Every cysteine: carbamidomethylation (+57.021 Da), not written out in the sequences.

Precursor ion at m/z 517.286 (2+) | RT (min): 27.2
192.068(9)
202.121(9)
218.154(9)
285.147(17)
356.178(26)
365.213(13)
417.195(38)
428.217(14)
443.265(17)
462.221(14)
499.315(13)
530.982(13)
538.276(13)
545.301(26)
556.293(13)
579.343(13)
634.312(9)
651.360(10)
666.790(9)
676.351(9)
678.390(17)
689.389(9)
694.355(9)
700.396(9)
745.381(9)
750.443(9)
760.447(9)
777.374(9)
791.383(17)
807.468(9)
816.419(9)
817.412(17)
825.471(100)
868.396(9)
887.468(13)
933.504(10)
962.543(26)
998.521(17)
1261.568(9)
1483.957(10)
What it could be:
- AHFVTIFAK (confidence 90%)
Modified residues: none | Calculated mass: 1032.5757 Da | Backbone bonds with an ion: 8 of 8 | From protein: Xanthine-guanine phosphoribosyltransferase (gpt, A6T532) | Taxon: Klebsiella pneumoniae | Neutral mass: 1032.557 Da | Residues whose order the peaks leave open: none
Peak labels:
y2: 218.154
b3: 356.178
y3: 365.213
b5-H2O: 538.276
b5: 556.293
y5: 579.343
b6-H2O: 651.360
y6: 678.390
y7-H2O: 807.468
b7: 816.419
y7: 825.471
b8: 887.468
y8: 962.543

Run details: Sample source (organism): Klebsiella pneumoniae subsp. pneumoniae KP5-1. Proteolysis: trypsin. The instrument in this experiment was TripleTOF 5600.